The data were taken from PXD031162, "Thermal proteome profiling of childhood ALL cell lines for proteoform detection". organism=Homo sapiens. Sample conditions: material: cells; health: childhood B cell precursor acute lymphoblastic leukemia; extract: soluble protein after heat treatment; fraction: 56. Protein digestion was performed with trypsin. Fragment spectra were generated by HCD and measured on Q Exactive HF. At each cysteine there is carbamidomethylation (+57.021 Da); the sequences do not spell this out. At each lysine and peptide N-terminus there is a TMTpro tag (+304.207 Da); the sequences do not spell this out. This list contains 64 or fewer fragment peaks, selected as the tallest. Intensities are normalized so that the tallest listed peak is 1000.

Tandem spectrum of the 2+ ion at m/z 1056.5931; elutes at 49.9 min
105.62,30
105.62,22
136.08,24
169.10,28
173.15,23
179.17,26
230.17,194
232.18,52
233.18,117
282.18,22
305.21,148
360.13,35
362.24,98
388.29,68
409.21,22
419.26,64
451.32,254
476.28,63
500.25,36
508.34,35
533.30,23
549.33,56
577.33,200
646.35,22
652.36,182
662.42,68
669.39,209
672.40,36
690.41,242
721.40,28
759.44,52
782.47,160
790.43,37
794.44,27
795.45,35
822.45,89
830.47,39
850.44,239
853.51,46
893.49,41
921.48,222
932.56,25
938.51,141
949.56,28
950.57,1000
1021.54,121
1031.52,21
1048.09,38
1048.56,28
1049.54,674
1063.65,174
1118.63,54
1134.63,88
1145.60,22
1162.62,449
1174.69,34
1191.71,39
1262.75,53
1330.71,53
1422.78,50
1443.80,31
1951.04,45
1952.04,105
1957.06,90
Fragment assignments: 950.57 y5 | 1049.54 b8 | 1162.62 b9 | 451.32 y1 | 690.41 b5 | 850.44 b6 | 921.48 b7 | 669.39 y2 | 577.33 b4 | 652.36 y2-NH3 | 1063.65 y6 | 782.47 y3 | 305.21 whole tag | 1021.54 a8 | 362.24 b1 | 822.45 a6 | 1134.63 a9 | 662.42 a5 | 419.26 b2 | 476.28 b3 | 549.33 a4 | 1330.71 b11 | 1262.75 y8 | 1422.78 y9 | 853.51 y4 | 893.49 a7 | 1191.71 y7 | 1048.09 precursor-NH3++ | 672.40 b5-H2O | 500.25 int. PALW(diox) | 360.13 int. CAQ | 1174.69 y7-NH3 | 1443.80 b12 | 169.10 int. PA | 282.18 int. LPA | 1145.60 b9-NH3 | 1031.52 b8-H2O
Leading candidate: GGGTLCAQLPALW(diox)K (0.90)
Formula: C82[13C]14H156N20[15N]4O26S; Calculated mass: 2111.1694 Da; Precursor error: +1.0 ppm; Intensity explained: 80%; Source protein: Deoxyribonuclease-2-alpha (DNASE2, O00115); Organism: Homo sapiens; Precursor neutral mass: 2111.172 Da; Residues whose order the peaks leave open: none